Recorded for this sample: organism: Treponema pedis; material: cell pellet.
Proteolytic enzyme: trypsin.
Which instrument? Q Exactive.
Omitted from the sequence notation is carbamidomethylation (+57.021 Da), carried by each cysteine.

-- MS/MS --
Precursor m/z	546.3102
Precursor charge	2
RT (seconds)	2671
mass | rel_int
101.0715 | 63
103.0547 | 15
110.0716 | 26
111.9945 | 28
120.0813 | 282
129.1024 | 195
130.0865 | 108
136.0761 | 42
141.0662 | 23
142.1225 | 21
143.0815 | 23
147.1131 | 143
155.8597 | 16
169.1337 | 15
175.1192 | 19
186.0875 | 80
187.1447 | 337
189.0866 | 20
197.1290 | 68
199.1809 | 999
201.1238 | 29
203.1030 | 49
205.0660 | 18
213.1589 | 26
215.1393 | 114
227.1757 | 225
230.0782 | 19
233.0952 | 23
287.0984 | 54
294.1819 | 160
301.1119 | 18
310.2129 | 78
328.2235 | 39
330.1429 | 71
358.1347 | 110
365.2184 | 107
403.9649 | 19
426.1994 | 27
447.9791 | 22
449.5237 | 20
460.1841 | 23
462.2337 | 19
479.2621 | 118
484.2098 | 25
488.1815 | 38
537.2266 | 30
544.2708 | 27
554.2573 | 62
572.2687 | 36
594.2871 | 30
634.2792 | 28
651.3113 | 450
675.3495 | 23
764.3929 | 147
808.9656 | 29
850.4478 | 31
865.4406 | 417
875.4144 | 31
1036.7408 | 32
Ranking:
- LITIGDNAFK, probability 99%
Chemical formula: C50H82N12O15
Calculated monoisotopic mass: 1090.6023 Da
Precursor error: +3.3 ppm
Cleavages seen: 8 of 9
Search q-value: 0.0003
Protein: Surface antigen BspA (TPE_1291, S6A3Q6)
Position in protein: 246-255
Measured neutral mass: 1090.606 Da
Order not fixed by the main ion series: none
Peak assignments:
mz,ion
120.08,immonium F
129.10,y1-H2O
130.09,y1-NH3
147.11,y1
186.09,internal NA
187.14,internal IT-CO
197.13,internal IT-H2O
199.18,a2
215.14,internal IT
227.18,b2
230.08,internal DN
287.10,internal GDN
294.18,y2
301.11,internal DNA
310.21,b3-H2O
328.22,b3
358.13,internal GDNA
365.22,y3
462.23,y4-NH3
479.26,y4
594.29,y5
634.28,y6-NH3
651.31,y6
764.39,y7
865.44,y8